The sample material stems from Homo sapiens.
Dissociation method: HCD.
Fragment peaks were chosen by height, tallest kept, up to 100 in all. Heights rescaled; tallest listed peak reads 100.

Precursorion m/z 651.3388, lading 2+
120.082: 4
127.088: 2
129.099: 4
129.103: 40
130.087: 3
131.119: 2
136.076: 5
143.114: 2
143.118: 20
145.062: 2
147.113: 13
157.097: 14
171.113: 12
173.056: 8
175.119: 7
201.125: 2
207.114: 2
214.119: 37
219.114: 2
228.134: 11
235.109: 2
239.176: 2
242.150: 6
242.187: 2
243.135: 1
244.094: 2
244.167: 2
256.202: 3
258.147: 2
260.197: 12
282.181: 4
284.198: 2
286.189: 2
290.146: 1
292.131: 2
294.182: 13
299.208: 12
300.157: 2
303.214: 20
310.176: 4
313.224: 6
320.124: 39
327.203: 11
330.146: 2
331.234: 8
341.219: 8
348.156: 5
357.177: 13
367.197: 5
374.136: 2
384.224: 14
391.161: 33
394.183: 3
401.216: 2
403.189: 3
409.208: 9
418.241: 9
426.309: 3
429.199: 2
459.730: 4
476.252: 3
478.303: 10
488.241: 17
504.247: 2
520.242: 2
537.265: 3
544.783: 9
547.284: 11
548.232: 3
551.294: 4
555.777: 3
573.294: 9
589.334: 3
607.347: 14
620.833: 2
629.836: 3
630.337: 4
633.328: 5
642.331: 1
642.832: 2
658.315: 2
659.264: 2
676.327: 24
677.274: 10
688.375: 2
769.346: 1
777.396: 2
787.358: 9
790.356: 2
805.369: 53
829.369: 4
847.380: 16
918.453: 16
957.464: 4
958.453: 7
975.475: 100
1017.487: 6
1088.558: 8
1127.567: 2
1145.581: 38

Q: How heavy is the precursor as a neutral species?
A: 1300.663 Da, found by subtracting 1.00728 from the m/z and multiplying the difference by 2.

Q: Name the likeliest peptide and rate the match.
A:
  [+43.0058]-IGIGIEEEDRK	0.99

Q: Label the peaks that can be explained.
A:
975.475	y8
805.369	y6
129.103	a1
1145.581	y10
214.119	b2
676.327	y5
143.118	int. GI-CO
303.214	y2
488.241	y8^2
918.453	y7
157.097	b1
384.224	b4
147.113	y1
299.208	a3
171.113	int. GI
547.284	y4
327.203	b3
228.134	int. GIG
573.294	y10^2
418.241	y3
787.358	y6-H2O
544.783	y9^2
341.219	int. GIGI
1088.558	y9
958.453	y8-NH3
957.464	y8-H2O
459.730	y7^2
394.183	y6-H2O^2
130.087	y1-NH3
403.189	y6^2
300.157	int. GIE
429.199	int. GIEE
1127.567	y10-H2O
284.198	int. IGI
658.315	y5-H2O
401.216	y3-NH3
286.189	y2-NH3
642.832	precursor-NH3^2
642.331	precursor-H2O^2
243.135	int. IE

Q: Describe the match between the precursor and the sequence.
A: m/z (calc) = 651.3384; error = +0.6 ppm.